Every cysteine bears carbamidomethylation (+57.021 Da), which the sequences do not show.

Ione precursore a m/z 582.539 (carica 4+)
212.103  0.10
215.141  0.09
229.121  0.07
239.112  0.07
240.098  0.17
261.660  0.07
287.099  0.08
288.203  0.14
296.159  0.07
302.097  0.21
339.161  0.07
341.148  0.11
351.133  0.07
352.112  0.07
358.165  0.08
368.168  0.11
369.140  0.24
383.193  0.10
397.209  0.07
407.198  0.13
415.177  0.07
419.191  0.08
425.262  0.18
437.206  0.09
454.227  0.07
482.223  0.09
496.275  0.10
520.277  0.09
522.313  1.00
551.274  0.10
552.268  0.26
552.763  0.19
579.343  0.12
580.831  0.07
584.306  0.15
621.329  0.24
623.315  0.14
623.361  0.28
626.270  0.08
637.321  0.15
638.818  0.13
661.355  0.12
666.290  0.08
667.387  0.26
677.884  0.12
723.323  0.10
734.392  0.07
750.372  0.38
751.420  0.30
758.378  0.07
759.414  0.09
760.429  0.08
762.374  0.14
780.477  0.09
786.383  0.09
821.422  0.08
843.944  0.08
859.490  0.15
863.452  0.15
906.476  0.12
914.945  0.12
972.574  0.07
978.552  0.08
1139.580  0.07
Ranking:
1. QQELAAYFTHCNLQTPHLR (0.90)
Chemical formula: C102H155N31O30S
Calculated mass: 2326.1277 Da
Explained intensity: 37%
Bond coverage: 8 of 18
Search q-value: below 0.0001
Residues the ladder does not order: Q1-L4, A5-Y7, F8-C11, N12-L13, L18-R19
Identified fragments:
212.103  0.10 = none
215.141  0.09 = none
229.121  0.07 = none
239.112  0.07 = b2-H2O
240.098  0.17 = b2-NH3
261.660  0.07 = y4++
287.099  0.08 = none
288.203  0.14 = y2
296.159  0.07 = none
302.097  0.21 = none
339.161  0.07 = none
341.148  0.11 = none
351.133  0.07 = none
352.112  0.07 = none
358.165  0.08 = none
368.168  0.11 = none
369.140  0.24 = b3-NH3
383.193  0.10 = none
397.209  0.07 = none
407.198  0.13 = none
415.177  0.07 = none
419.191  0.08 = none
425.262  0.18 = y3
437.206  0.09 = none
454.227  0.07 = none
482.223  0.09 = b4-NH3
496.275  0.10 = none
520.277  0.09 = none
522.313  1.00 = y4
551.274  0.10 = none
552.268  0.26 = none
552.763  0.19 = none
579.343  0.12 = none
580.831  0.07 = none
584.306  0.15 = none
621.329  0.24 = none
623.315  0.14 = b6-H2O
623.361  0.28 = y5
626.270  0.08 = none
637.321  0.15 = none
638.818  0.13 = none
661.355  0.12 = none
666.290  0.08 = b11-H2O++
667.387  0.26 = none
677.884  0.12 = none
723.323  0.10 = none
734.392  0.07 = y6-NH3
750.372  0.38 = none
751.420  0.30 = y6
758.378  0.07 = none
759.414  0.09 = none
760.429  0.08 = none
762.374  0.14 = y12++
780.477  0.09 = none
786.383  0.09 = b7-H2O
821.422  0.08 = none
843.944  0.08 = none
859.490  0.15 = none
863.452  0.15 = none
906.476  0.12 = none
914.945  0.12 = y15++
972.574  0.07 = none
978.552  0.08 = y8
1139.580  0.07 = none

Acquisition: Organism: Arabidopsis thaliana. Experimental condition: extract: IgG bead affinity purification, in-gel tryptic digest. Proteins were digested with trypsin. Instrument: maXis.